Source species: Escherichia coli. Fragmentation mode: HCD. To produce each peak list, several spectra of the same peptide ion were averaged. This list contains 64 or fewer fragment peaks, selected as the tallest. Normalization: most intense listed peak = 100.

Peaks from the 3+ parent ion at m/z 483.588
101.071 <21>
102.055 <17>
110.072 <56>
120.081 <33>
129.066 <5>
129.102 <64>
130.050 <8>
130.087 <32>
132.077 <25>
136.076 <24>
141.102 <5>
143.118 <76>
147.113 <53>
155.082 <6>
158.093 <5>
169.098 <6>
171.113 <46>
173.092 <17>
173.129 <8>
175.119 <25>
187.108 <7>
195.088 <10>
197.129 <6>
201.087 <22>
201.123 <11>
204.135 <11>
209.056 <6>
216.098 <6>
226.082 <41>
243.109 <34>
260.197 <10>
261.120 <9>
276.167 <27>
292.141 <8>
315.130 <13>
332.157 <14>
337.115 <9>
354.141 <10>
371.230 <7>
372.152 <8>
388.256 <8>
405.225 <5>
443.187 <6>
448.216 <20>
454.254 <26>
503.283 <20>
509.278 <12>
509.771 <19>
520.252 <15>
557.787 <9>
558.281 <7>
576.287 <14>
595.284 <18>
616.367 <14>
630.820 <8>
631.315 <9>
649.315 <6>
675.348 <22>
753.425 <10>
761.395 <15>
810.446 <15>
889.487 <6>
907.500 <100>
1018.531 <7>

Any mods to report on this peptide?
No, there is none to report.

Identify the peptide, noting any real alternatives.
VAENQPGHIDQIK (near certain)

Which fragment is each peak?
101.071 (Q immonium) | 102.055 (E immonium) | 110.072 (H immonium) | 129.102 (y1-H2O) | 130.087 (y1-NH3) | 143.118 (a2) | 147.113 (y1) | 155.082 (internal-PG) | 171.113 (b2) | 173.092 (internal-AE-CO) | 195.088 (internal-GH) | 201.087 (internal-AE) | 243.109 (internal-NQ) | 260.197 (y2) | 292.141 (internal-PGH) | 315.130 (internal-AEN) | 354.141 (internal-ENQ-H2O) | 371.230 (y3-NH3) | 372.152 (internal-ENQ) | 388.256 (y3) | 405.225 (internal-PGHI) | 443.187 (internal-AENQ) | 454.254 (y8(2+)) | 503.283 (y4) | 509.278 (y9-H2O(2+)) | 509.771 (y9-NH3(2+)) | 520.252 (internal-PGHID) | 595.284 (b11(2+)) | 616.367 (y5) | 630.820 (y11-H2O(2+)) | 631.315 (y11-NH3(2+)) | 675.348 (y12(2+)) | 753.425 (y6) | 810.446 (y7) | 889.487 (y8-H2O) | 907.500 (y8) | 1018.531 (y9-NH3)

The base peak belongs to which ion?
m/z 907.500 is identified as y8, representing the last 8 residues (PGHIDQIK), charge 1+.